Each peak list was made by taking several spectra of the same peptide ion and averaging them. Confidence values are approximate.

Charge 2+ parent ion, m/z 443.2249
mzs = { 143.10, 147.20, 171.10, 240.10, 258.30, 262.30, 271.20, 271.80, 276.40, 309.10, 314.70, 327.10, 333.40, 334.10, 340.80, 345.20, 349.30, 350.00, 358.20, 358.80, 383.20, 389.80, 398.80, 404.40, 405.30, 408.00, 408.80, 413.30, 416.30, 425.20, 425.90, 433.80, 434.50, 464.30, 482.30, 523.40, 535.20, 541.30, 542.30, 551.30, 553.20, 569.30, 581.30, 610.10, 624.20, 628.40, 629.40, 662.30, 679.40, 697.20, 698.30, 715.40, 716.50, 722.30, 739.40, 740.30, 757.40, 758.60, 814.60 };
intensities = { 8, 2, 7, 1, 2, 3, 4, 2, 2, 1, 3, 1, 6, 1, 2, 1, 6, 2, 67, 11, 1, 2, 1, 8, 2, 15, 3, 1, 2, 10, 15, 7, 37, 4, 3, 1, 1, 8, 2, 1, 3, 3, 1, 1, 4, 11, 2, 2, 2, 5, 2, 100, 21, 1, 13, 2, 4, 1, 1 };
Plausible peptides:
1. AVSSHAADK: high
Modified residues: none | Cleavages seen: 8 of 8 | Protein's organism: Escherichia coli | Stretches of unproven order: none
Ion assignments: 143.10 -> a2, 147.20 -> y1, 171.10 -> b2, 262.30 -> y2, 271.20 -> y5++, 314.70 -> y6++, 333.40 -> y3, 358.20 -> y7++, 404.40 -> y4, 405.30 -> y4 M+1, 408.00 -> y8++, 434.50 -> parent-H2O++, 464.30 -> b5-H2O, 482.30 -> b5, 541.30 -> y5, 542.30 -> y5 M+1, 553.20 -> b6, 624.20 -> b7, 628.40 -> y6, 629.40 -> y6 M+1, 715.40 -> y7, 716.50 -> y7 M+1, 739.40 -> b8, 740.30 -> b8 M+1

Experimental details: Sample species: Escherichia coli. Fragmentation | CID. Low-resolution MS/MS; allow 0.5 m/z on fragment masses.